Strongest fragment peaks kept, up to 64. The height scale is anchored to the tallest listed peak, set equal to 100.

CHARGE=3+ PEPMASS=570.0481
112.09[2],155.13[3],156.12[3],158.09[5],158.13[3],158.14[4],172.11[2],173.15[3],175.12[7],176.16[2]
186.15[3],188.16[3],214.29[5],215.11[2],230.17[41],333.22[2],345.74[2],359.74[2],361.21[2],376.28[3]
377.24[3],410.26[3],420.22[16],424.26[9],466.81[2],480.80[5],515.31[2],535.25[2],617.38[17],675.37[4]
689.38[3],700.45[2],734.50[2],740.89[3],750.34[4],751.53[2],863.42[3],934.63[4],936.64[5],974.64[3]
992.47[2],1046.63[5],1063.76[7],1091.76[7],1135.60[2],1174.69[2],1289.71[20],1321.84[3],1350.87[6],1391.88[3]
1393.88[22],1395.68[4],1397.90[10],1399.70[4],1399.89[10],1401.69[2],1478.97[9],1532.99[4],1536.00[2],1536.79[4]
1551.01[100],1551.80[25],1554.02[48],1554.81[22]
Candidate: (tmt)-FK(tmt)K(tmt)PGSK(tmt) [0.90]
Chemical formula: C69[13C]16H142N14[15N]4O17 | Calculated mass: 1707.1219 Da | Explained intensity: 16% | Bond coverage: 4 of 6 | Residues whose order the peaks leave open: P4-S6
Fragment annotation: 230.17 whole tag | 376.28 y1 | 377.24 b1 | 617.38 y4 | 734.50 b2 | 974.64 y5 | 1063.76 a3 | 1091.76 b3

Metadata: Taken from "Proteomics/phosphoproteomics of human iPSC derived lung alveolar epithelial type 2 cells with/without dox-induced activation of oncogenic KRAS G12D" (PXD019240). Organism(s): Homo sapiens. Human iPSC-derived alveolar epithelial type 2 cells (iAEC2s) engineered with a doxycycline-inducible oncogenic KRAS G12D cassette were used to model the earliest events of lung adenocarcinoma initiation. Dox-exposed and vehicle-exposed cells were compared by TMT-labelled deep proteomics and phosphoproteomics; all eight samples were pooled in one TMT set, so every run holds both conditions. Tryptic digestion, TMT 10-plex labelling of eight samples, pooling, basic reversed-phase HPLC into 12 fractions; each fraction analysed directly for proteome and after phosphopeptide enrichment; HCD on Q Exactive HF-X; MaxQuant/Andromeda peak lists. Conditions of this sample: strain: iPSC line with NKX2-1 GFP and SFTPC tdTomato reporters; material: iPSC-derived alveolar epithelial type 2 cells; genotype: doxycycline-inducible KRAS G12D in AAVS1; extract: whole proteome; tmt mix: doxycycline vs vehicle. Proteins were digested with trypsin. Instrument of acquisition: Q Exactive HF-X. Fragment m/z values are singly charged equivalents where a charge could be assigned, and as recorded otherwise.